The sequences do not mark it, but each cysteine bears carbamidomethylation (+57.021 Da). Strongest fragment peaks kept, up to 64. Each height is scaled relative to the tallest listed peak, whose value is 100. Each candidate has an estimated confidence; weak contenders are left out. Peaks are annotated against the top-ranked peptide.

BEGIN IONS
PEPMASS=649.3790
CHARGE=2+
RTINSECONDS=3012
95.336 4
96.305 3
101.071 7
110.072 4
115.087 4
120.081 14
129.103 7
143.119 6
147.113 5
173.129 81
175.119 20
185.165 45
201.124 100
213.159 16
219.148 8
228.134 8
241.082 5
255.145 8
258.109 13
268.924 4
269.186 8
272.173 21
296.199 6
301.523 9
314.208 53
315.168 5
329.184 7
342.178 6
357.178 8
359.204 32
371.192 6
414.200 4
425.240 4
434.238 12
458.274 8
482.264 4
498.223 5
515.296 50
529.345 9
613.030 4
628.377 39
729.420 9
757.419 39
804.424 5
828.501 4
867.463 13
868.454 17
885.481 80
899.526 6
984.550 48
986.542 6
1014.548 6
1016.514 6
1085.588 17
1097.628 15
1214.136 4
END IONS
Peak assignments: 175.119 -> y1 +R | 272.173 -> y2 +P | 359.204 -> y3 +S | 458.274 -> y4 +V | 515.296 -> y5 +G | 628.377 -> y6 +L | 757.419 -> y7 +E | 885.481 -> y8 +Q | 984.550 -> y9 +V | 1097.628 -> y10 +L | 201.124 -> b2 +SL | 314.208 -> b3 +L | 255.145 -> y2-NH3 | 342.178 -> y3-NH3 | 867.463 -> y8-H2O | 868.454 -> y8-NH3 | 434.238 -> y8-H2O^2+ | 296.199 -> b3-H2O | 173.129 -> a2 | 185.165 -> LV-CO internal | 213.159 -> LV internal | 228.134 -> VQ internal | 258.109 -> QE internal | 357.178 -> VQE internal | 371.192 -> QEL internal | 101.071 -> immonium Q
Candidate: SLLVQELGVSPR (prob. 0.99)
Mods: none
Calculated monoisotopic mass: 1296.7402 Da
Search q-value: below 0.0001

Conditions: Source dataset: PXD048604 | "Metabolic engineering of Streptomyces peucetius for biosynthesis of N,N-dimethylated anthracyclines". The sample material stems from Streptomyces peucetius subsp. caesius. The proteins had been digested by trypsin. Instrument: Q Exactive HF; fragmentation: HCD.